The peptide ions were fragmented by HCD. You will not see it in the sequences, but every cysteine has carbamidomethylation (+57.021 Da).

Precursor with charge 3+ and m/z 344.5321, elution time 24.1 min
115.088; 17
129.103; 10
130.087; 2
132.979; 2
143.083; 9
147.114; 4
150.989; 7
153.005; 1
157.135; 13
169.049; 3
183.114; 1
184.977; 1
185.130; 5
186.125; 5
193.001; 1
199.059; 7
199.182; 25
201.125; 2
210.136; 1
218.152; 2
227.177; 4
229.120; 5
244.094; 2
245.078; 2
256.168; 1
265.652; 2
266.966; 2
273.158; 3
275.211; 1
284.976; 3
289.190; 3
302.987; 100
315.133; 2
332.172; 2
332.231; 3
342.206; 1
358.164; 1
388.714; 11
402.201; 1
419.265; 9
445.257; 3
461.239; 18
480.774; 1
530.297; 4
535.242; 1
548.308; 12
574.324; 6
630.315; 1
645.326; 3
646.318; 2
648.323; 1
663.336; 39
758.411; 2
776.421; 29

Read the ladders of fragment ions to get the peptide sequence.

From precursor m/z 344.5321 and charge 3+, the neutral mass comes to 1030.574 Da.

The y ions, taken from the C-terminus, build up from water plus a proton (19.018):
y1 147.114: +128.096 = K
y2 275.211: +128.097 = K
y3 332.231: +57.020 = G
y4 419.265: +87.034 = S
y5 548.308: +129.043 = E
y6 663.336: +115.028 = D
y7 776.421: +113.085 = L/I
Final y -> MH+: 255.16 = perhaps R + V (order unknown)

The b ladder begins at 1.007 (a proton) and is read from the N-terminus:
b2 143.083: +142.076 = tentatively A + A
b3 256.168: +113.085 = L/I

Sequence with mass gaps: (142.076 Da)LLDESGKK. Each L may be isoleucine.

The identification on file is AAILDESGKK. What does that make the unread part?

AA accounts for the 142.076 gap (calc. 142.074).
The whole peptide comes to 1030.566 Da, against 1030.574 measured.

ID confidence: 99%
Assignments: 115.088 [a2+], 129.103 [y1-H2O+], 130.087 [y1-NH3+], 143.083 [b2+], 147.114 [y1+], 210.136 [y4++], 256.168 [b3+], 265.652 [y5-H2O++], 273.158 [internal SGK], 275.211 [y2+], 332.172 [y6++], 332.231 [y3+], 342.206 [internal ILD], 358.164 [internal LDE], 388.714 [y7++], 402.201 [internal ESGK], 419.265 [y4+], 445.257 [y8++], 480.774 [y9++], 530.297 [y5-H2O+], 548.308 [y5+], 645.326 [y6-H2O+], 663.336 [y6+], 758.411 [y7-H2O+], 776.421 [y7+]